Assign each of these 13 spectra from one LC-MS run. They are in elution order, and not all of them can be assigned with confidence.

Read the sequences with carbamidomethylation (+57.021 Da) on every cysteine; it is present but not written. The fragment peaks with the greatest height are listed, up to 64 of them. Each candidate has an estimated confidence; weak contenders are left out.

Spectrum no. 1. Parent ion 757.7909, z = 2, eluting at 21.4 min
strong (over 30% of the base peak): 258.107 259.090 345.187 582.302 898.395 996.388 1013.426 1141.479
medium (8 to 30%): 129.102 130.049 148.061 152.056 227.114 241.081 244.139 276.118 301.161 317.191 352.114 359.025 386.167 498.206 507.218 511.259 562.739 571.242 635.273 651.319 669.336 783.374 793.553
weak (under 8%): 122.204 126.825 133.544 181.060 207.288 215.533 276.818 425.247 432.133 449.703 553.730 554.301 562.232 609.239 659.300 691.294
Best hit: SRTPS(ph)ASNDDQQE (0.90); or SRT(ph)PSASNDDQQE (0.05)
Chemical formula: C54H88N19O30P | Organism: Homo sapiens
Explained peaks, assuming the first: 130.05 y1-H2O, 148.06 y1, 227.11 b2-NH3, 244.14 b2, 258.11 y2-H2O, 259.09 y2-NH3, 276.12 y2, 317.19 a3, 345.19 b3, 386.17 y3-H2O, 432.13 internal SNDD, 449.70 b9-H3PO4 2+, 507.22 b10-H3PO4 2+, 511.26 b5-H3PO4, 571.24 b11-H3PO4 2+, 582.30 b6-H3PO4, 609.24 b5, 635.27 b12-H3PO4 2+, 669.34 b7-H3PO4, 783.37 b8-H3PO4, 898.40 b9-H3PO4, 996.39 b9, 1013.43 b10-H3PO4, 1141.48 b11-H3PO4

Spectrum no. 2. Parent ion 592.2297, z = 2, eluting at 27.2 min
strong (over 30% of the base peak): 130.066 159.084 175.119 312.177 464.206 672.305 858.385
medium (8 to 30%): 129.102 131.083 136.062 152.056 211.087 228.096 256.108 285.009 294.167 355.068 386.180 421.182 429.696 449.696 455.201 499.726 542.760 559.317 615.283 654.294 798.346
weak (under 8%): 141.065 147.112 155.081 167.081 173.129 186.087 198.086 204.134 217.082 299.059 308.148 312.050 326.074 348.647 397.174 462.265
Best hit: SAS(ph)WGSTDHR (0.99)
Chemical formula: C45H67N16O20P | Organism: Homo sapiens
Explained peaks: 131.08 a2, 141.07 b2-H2O, 175.12 y1, 217.08 internal TD, 228.10 b3-H3PO4, 294.17 y2-H2O, 308.15 y5 2+, 312.18 y2, 326.07 b3, 421.18 y7-NH3 2+, 429.70 y7 2+, 464.21 y8-H3PO4 2+, 499.73 y9-H3PO4 2+, 615.28 y5, 654.29 y6-H2O, 672.31 y6, 858.39 y7

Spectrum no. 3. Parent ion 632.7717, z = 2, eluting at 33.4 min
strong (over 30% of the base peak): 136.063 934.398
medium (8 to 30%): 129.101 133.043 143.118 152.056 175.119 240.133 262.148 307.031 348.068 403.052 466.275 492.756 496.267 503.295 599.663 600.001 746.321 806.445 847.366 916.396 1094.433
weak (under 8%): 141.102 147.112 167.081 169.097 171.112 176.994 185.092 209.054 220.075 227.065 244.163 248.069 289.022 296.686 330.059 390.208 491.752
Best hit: AVCSTY(ph)LQSR (0.99)
Chemical formula: C49H82N15O20PS
Explained peaks: 133.04 immonium C(cam), 143.12 a2, 171.11 b2, 175.12 y1, 262.15 y2, 390.21 y3, 503.30 y4, 746.32 y5, 847.37 y6, 916.40 y7-H2O, 934.40 y7, 1094.43 y8

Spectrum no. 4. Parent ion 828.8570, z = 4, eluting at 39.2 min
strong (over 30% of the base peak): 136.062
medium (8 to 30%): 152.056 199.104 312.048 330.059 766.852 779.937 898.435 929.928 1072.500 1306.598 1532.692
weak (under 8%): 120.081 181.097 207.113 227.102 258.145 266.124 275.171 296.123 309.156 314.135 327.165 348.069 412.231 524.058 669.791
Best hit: TNSDSALHQSTMT(ph)PTQPESFSSGSQDVHQK (0.15); or TNS(ph)DSALHQSTMTPTQPESFSSGSQDVHQK (0.10); or TNSDSALHQS(ph)TMTPTQPESFSSGSQDVHQK (0.10); or TNSDS(ph)ALHQSTMTPTQPESFSSGSQDVHQK (0.10)
Explained peaks, assuming the first: 120.08 immonium F, 258.15 y2-NH3, 275.17 y2, 296.12 internal PES-H2O, 309.16 internal PTQ-H2O, 314.14 internal PES, 327.17 internal PTQ, 412.23 y3, 766.85 y14 2+, 898.44 y8, 929.93 y17 2+, 1072.50 y10, 1306.60 y12, 1532.69 y14

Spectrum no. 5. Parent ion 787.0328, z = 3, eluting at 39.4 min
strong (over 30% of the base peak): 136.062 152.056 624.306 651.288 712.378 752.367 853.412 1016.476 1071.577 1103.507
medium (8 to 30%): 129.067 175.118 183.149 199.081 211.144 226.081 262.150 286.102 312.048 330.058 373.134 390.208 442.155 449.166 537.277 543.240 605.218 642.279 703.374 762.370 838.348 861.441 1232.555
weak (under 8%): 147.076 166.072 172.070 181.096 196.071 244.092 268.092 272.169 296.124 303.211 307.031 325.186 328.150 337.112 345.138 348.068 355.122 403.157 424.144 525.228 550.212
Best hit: TPESQPDTPPGT(ph)PLVSQDEKR (0.75); or TPESQPDT(ph)PPGTPLVSQDEKR (0.15)
Organism: Homo sapiens
Explained peaks, assuming the first: 175.12 y1, 181.10 b2-H2O, 303.21 y2, 328.15 b3, 345.14 internal ESQ, 355.12 internal QDE-H2O, 373.13 internal QDE, 525.23 b5-H2O, 543.24 b5, 703.37 y13-H3PO4 2+, 752.37 y13 2+, 762.37 y6, 861.44 y7, 1016.48 y18 2+, 1071.58 y9

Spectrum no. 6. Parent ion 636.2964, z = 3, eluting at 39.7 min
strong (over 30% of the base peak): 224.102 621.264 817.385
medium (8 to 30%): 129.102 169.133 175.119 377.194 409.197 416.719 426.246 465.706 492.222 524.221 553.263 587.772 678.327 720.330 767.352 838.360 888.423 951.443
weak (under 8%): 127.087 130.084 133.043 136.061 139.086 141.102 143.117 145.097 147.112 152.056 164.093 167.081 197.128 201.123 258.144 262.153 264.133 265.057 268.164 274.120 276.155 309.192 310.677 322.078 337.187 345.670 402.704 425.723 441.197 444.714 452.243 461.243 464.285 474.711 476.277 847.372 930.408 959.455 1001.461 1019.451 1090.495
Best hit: VTRS(ph)PPETAAPVEDMAR (0.98)
Chemical formula: C76H128N23O30PS
Explained peaks: 169.13 internal PV-CO, 175.12 y1, 197.13 internal PV, 201.12 b2, 262.15 b5-H3PO4 2+, 265.06 internal S(ph)P, 268.16 internal APV, 310.68 b6-H3PO4 2+, 377.19 y3, 409.20 y7 2+, 425.72 b8-H3PO4 2+, 426.25 b4-H3PO4, 441.20 internal PVED, 444.71 y8 2+, 461.24 b9-H3PO4 2+, 465.71 b8-H2O 2+, 474.71 b8 2+, 492.22 y4, 524.22 b4, 720.33 y6, 817.39 y7, 847.37 b7, 888.42 y8, 930.41 b8-H2O, 959.46 y9, 1019.45 b9, 1090.50 b10

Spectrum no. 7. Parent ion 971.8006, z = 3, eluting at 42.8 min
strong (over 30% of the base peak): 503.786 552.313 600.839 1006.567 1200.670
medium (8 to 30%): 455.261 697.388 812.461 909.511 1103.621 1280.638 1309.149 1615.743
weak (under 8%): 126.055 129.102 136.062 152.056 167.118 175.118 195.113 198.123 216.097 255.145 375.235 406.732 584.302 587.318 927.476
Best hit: S(ph)KGSLEITESQSADAEPPPPPKPDLSR (0.75); or SKGS(ph)LEITESQSADAEPPPPPKPDLSR (0.20)
Organism: Homo sapiens
Explained peaks, assuming the first: 167.12 internal PP-CO, 175.12 y1, 195.11 internal PP, 198.12 b2-H3PO4, 216.10 internal SQ, 255.15 b3-H3PO4, 375.24 y3, 406.73 y7 2+, 455.26 y8 2+, 503.79 y9 2+, 552.31 y10 2+, 584.30 b6-H3PO4, 587.32 y5, 600.84 y11 2+, 697.39 b7-H3PO4, 812.46 y7, 909.51 y8, 927.48 b9-H3PO4, 1006.57 y9, 1103.62 y10, 1200.67 y11, 1615.74 b16-H3PO4

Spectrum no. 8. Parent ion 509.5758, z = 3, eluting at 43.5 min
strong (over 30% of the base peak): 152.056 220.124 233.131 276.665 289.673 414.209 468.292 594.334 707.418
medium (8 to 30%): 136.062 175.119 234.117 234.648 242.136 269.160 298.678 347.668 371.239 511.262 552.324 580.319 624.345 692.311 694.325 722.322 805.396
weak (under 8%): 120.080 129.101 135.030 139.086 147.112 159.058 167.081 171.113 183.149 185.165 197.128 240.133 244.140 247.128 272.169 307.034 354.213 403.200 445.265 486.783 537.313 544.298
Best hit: RSTS(ph)PIIGS(ph)PPVR (0.80); or RST(ph)SPIIGS(ph)PPVR (0.15)
Organism: Homo sapiens
Explained peaks, assuming the first: 171.11 internal IG, 175.12 y1, 197.13 internal PV, 234.65 y4 2+, 244.14 b2, 269.16 y5-H3PO4 2+, 354.21 y3-NH3, 371.24 y3, 403.20 y7 2+, 414.21 b4-H3PO4, 468.29 y4, 511.26 b5-H3PO4, 537.31 y5-H3PO4, 594.33 y6-H3PO4, 624.35 b6-H3PO4, 692.31 y6, 694.33 a6, 707.42 y7-H3PO4, 722.32 b6, 805.40 y7

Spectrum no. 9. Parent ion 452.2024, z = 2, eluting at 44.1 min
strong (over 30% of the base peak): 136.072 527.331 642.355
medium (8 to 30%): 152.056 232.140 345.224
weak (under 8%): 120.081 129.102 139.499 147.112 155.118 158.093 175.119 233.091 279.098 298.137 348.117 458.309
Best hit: YDS(ph)LLGR (0.99)
Chemical formula: C36H59N10O15P | Organism: Homo sapiens
Explained peaks: 158.09 y1-NH3, 175.12 y1, 232.14 y2, 279.10 b2, 345.22 y3, 348.12 b3-H3PO4, 458.31 y4, 527.33 y5-H3PO4, 642.36 y6-H3PO4

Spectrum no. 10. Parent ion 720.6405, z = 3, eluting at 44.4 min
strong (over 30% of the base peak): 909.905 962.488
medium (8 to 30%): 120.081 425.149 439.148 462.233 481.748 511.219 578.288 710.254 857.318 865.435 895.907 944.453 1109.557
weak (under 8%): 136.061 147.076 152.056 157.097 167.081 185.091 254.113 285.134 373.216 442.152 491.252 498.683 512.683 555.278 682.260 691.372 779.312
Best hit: SSPS(ph)TENMHFPSSISSQTR (0.45); or SSPST(ph)ENMHFPSSISSQTR (0.25); or SS(ph)PSTENMHFPSSISSQTR (0.20)
Organism: Homo sapiens
Explained peaks, assuming the first: 120.08 immonium F, 147.08 a2, 157.10 internal SP-CO, 167.08 internal SP-H2O, 185.09 internal SP, 254.11 b3-H2O, 285.13 internal HF, 481.75 y9 2+, 491.25 y4, 555.28 y10 2+, 578.29 y5, 691.37 y6, 865.44 y8, 895.91 y16-H3PO4 2+, 962.49 y9, 1109.56 y10

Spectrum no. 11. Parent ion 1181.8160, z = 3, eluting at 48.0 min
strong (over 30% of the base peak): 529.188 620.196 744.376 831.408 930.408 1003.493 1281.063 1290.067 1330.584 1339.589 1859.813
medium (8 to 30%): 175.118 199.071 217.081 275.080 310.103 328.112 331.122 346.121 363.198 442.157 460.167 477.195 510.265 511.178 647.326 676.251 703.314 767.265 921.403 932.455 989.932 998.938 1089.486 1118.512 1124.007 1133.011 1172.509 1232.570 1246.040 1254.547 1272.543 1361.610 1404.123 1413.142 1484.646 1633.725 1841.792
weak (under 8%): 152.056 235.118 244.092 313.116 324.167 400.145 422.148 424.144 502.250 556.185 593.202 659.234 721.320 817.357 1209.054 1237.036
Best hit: (ac)-SSENCFVAENS(ph)SLHPESGQENDATSPHFSTR (0.50); or (ac)-SSENCFVAENSS(ph)LHPESGQENDATSPHFSTR (0.45)
Organism: Homo sapiens
Explained peaks, assuming the first: 175.12 y1, 199.07 b2-H2O, 217.08 b2, 235.12 internal HP, 244.09 internal EN, 275.08 internal NC, 313.12 internal SEN-H2O, 324.17 y5 2+, 328.11 b3-H2O, 331.12 internal SEN, 346.12 b3, 363.20 y3, 422.15 internal NCF, 442.16 b4-H2O, 460.17 b4, 502.25 y9 2+, 510.27 y4, 620.20 b5, 647.33 y5, 744.38 y6, 767.27 b6, 817.36 y15 2+, 831.41 y7, 921.40 y17-H2O 2+, 930.41 y17 2+, 932.46 y8, 989.93 y18-H2O 2+, 998.94 y18 2+, 1003.49 y9, 1118.51 y10, 1232.57 y11, 1361.61 y12, 1633.73 y15, 1841.79 y17-H2O, 1859.81 y17

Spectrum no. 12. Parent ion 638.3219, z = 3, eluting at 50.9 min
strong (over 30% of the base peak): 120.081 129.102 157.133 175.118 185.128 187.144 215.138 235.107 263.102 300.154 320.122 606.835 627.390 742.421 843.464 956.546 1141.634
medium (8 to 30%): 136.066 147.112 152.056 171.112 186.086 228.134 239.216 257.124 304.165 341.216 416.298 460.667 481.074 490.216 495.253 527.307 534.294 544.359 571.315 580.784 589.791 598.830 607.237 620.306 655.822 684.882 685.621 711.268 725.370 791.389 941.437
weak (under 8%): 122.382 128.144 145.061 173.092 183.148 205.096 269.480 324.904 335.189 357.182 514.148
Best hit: LADFGVAGQLTDT(ph)QIKR (0.99)
Chemical formula: C80H134N23O29P
Explained peaks: 120.08 immonium F, 157.13 a2, 171.11 internal VA, 175.12 y1, 185.13 b2, 186.09 internal GQ, 187.14 internal LT-CO, 205.10 internal FG, 215.14 internal LT, 228.13 internal GVA, 235.11 internal DF-CO, 257.12 internal AGQ, 263.10 internal DF, 300.15 b3, 304.17 internal FGV, 320.12 internal DFG, 416.30 y3, 544.36 y4, 571.32 y10-H3PO4 2+, 606.84 y11-H3PO4 2+, 620.31 y10 2+, 627.39 y5-H3PO4, 655.82 y11 2+, 684.88 y13-H3PO4 2+, 725.37 y5, 742.42 y6-H3PO4, 843.46 y7-H3PO4, 941.44 y7, 956.55 y8-H3PO4, 1141.63 y10-H3PO4

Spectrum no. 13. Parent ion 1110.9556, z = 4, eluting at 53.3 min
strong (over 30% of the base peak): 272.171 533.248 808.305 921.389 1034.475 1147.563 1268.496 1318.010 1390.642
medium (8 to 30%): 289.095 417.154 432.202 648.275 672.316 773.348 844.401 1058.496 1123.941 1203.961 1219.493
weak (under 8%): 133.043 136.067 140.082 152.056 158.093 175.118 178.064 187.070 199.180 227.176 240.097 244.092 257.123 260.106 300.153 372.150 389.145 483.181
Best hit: KGEEEVTAVDGYET(ph)DHQDYCEVCQQGGEIILCDTCPR (0.50); or KGEEEVTAVDGY(ph)ETDHQDYCEVCQQGGEIILCDTCPR (0.20); or KGEEEVTAVDGYETDHQDY(ph)CEVCQQGGEIILCDTCPR (0.15)
Organism: Homo sapiens
Explained peaks, assuming the first: 133.04 immonium C(cam), 158.09 y1-NH3, 175.12 y1, 187.07 internal GE, 199.18 internal II-CO, 227.18 internal II, 244.09 internal QD, 257.12 internal QQ, 260.11 internal VC, 272.17 y2, 289.10 internal CQ, 300.15 internal GEI, 372.15 internal QGGE, 389.15 internal CEV, 417.15 internal CQQ, 432.20 y3, 533.25 y4, 648.28 y5, 672.32 b6, 808.31 y6, 844.40 b8, 921.39 y7, 1034.48 y8, 1058.50 b10, 1123.94 b19 2+, 1147.56 y9, 1203.96 b20 2+, 1219.49 b21-H3PO4 2+, 1318.01 b22 2+, 1390.64 y12

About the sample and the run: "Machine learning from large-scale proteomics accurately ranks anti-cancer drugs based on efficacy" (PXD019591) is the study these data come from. Sample origin: Homo sapiens. Sample details: material: cancer cell line. Proteolytic enzyme: trypsin. Instrument = Q Exactive Plus.